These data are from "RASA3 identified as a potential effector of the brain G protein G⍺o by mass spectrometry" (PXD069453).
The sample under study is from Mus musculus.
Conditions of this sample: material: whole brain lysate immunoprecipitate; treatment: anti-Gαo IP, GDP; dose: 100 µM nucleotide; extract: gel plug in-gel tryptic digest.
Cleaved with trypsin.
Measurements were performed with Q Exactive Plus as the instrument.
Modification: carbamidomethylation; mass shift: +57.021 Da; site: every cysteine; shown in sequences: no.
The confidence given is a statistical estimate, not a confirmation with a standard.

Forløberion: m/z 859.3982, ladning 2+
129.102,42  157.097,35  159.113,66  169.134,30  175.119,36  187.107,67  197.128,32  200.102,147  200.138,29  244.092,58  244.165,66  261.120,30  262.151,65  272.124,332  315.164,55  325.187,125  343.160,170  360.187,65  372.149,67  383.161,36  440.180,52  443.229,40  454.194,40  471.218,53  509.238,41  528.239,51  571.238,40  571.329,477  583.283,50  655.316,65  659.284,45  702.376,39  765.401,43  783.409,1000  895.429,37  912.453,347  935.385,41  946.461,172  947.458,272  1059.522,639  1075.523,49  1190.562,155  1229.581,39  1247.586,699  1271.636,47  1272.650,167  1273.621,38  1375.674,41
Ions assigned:
- 244.165: y2
- 571.329: y6
- 783.409: y8
- 912.453: y9
- 1059.522: y10
- 1190.562: y11
- 1247.586: y12
- 157.097: b2
- 272.124: b3
- 343.160: b4
- 471.218: b5
- 528.239: b6
- 659.284: b7
- 935.385: b9
- 765.401: y8-H2O
- 895.429: y9-NH3
- 1229.581: y12-H2O
- 454.194: b5-NH3
- 129.102: a2
- 315.164: a4
- 200.102: internal AQ
- 244.092: internal GDA
- 372.149: internal GDAQ
Possible peptides:
1) VGDAQGMFEPDGGGRPK: 0.99
Precursor error: -4.1 ppm
Share of listed intensity explained: 73%